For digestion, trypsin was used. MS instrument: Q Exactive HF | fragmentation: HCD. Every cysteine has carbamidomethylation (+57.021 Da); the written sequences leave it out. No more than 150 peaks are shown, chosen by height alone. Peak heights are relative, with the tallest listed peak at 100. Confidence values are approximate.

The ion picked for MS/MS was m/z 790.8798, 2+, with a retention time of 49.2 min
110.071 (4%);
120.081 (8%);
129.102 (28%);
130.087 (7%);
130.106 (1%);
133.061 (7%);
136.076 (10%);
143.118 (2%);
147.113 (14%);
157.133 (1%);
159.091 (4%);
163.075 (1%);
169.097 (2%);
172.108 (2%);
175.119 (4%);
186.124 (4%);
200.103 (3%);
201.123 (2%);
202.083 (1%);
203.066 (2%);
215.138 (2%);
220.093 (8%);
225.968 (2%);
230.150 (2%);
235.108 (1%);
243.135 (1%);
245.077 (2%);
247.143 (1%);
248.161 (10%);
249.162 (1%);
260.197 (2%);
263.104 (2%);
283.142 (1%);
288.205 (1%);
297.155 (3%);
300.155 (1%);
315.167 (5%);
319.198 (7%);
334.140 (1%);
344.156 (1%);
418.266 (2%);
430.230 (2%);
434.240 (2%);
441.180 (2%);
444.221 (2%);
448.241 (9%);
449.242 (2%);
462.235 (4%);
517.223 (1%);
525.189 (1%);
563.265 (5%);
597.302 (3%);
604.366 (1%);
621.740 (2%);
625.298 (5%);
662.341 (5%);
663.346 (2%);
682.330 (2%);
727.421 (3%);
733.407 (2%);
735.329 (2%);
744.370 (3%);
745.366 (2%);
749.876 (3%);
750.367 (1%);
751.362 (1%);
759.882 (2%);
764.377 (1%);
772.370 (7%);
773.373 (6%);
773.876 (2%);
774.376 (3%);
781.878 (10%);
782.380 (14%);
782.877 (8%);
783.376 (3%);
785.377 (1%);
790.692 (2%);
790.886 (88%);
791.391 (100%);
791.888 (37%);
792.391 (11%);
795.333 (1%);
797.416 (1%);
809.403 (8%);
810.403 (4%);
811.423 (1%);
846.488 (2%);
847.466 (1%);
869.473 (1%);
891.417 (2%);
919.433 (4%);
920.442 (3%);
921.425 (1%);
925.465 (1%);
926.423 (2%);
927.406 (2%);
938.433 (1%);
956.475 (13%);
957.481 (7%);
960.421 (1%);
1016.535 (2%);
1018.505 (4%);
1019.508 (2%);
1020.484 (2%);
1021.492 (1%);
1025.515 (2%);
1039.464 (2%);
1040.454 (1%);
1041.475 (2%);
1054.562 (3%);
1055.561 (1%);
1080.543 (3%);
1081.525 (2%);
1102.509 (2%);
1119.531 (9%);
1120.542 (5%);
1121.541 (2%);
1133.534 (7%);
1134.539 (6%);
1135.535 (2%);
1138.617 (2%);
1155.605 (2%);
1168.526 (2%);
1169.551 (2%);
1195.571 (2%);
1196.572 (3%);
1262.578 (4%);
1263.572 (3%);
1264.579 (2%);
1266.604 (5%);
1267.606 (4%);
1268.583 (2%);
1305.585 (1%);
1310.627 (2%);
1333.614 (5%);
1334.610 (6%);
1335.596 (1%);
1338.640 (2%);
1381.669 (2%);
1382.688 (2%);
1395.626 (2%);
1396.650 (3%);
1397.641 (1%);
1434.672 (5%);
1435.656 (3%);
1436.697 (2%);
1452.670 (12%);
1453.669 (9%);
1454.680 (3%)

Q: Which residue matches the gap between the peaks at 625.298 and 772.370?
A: The gap amounts to 147.072; the matching residue is phenylalanine (F) at residue mass 147.068.

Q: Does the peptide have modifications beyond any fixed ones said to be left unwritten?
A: No modification to report.

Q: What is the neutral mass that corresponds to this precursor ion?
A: M = (m/z − 1.00728) × 2 = 1579.745 Da.

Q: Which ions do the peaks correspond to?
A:
120.081	immonium F
129.102	y1-H2O
130.087	y1-NH3
130.106	y1-H2O iso1
136.076	immonium Y
147.113	y1
169.097	b2-NH3
186.124	b2
230.150	y2-H2O
245.077	int DE
247.143	int FV
248.161	y2
249.162	y2 iso1
297.155	b3-H2O
315.167	b3
319.198	y3
334.140	int GEF
430.230	y4-H2O
434.240	a4
444.221	b4-H2O
448.241	y4
449.242	y4 iso1
462.235	b4
563.265	y5
597.302	a5
625.298	b5
662.341	y6
663.346	y6 iso1
744.370	a6
772.370	b6
773.373	b6 iso1
774.376	b6 iso2
781.878	prec-H2O++
782.380	prec-NH3++
782.877	prec-NH3++ iso1
783.376	prec-NH3++ iso2
790.886	prec++
791.391	prec++ iso1
791.888	prec++ iso2
792.391	prec++ iso3
809.403	y7
810.403	y7 iso1
919.433	b7
920.442	b7 iso1
956.475	y8
957.481	y8 iso1
1018.505	b8
1019.508	b8 iso1
1102.509	y9-NH3
1119.531	y9
1120.542	y9 iso1
1121.541	y9 iso2
1133.534	b9
1134.539	b9 iso1
1135.535	b9 iso2
1262.578	b10
1263.572	b10 iso1
1264.579	b10 iso2
1266.604	y10
1267.606	y10 iso1
1333.614	b11
1334.610	b11 iso1
1434.672	b12
1435.656	y12-NH3
1452.670	y12
1453.669	y12 iso1
1454.680	y12 iso2

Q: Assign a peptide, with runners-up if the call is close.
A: KGEFYFFVDEATK
ID confidence: probable

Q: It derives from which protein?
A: Epiplakin-like (A0A8D3CZX9), residues 1472 to 1484; it is shared, with other genes numbering 4.

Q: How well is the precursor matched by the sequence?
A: The mass error is -6.8 ppm, as the calculated m/z is 790.8852.

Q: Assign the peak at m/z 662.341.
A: m/z: 662.341 | Ion: y6 | Description: the last 6 residues (VDEATK), charge 1+